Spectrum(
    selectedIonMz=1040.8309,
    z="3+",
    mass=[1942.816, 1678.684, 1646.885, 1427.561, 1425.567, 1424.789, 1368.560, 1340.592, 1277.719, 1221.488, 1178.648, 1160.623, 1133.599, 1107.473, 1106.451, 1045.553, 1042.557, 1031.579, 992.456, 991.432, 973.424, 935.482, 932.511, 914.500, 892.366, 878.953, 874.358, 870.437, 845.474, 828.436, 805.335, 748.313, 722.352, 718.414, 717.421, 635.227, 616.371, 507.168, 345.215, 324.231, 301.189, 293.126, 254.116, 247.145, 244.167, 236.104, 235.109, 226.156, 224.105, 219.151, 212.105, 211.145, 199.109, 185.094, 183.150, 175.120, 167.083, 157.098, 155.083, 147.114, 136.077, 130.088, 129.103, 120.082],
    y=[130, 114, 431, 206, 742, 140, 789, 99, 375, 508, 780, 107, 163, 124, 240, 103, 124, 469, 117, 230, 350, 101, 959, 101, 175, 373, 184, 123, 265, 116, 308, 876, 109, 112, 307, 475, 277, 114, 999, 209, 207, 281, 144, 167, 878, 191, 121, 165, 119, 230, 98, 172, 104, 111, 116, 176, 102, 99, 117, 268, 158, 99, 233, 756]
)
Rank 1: C[+39.9949]PEHQIGSVDDFGPSSFVFVSQTGTLTPK
Assignment confidence: 70%
Competing matches: none found
Peak identities:
147.11: y1
244.17: y2
345.22: y3
616.37: y6
717.42: y7
845.47: y8
932.51: y9
1031.58: y10
1178.65: y11
1277.72: y12
1424.79: y13
507.17: b4
635.23: b5
748.31: b6
805.34: b7
892.37: b8
991.43: b9
1221.49: b11
1368.56: b12
129.10: y1-H2O
130.09: y1-NH3
226.16: y2-H2O
914.50: y9-H2O
874.36: b8-H2O
973.42: b9-H2O
1678.68: b16-H2O
155.08: internal GP
157.10: internal PS-CO
167.08: internal PS-H2O
185.09: internal PS
199.11: internal TP
219.15: internal FV-CO
235.11: internal SF
247.15: internal FV
120.08: immonium F

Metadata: Derived from Arabidopsis thaliana. The sample: strain: Col-0; genotype: wild type; material: seedlings (cotyledons); treatment: lincomycin; time: 6 days after sowing; extract: soluble protein fraction. For digestion, trypsin was used. What were the spectra measured on? Q Exactive.